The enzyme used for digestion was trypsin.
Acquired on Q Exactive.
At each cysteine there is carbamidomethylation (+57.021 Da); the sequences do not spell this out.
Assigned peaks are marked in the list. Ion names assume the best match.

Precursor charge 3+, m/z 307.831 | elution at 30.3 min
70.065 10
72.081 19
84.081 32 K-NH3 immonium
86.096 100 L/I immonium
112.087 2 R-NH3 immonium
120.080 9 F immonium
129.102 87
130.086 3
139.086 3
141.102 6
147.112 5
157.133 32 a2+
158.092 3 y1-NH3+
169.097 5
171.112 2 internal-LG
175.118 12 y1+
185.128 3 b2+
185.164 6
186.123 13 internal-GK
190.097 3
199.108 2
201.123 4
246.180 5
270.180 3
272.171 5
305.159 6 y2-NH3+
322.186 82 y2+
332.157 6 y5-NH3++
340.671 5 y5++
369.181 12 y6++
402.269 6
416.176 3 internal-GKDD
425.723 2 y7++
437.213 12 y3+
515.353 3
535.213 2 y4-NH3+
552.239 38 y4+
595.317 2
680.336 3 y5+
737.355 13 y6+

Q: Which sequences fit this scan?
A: ALGKDDFR
How sure: confident, 99%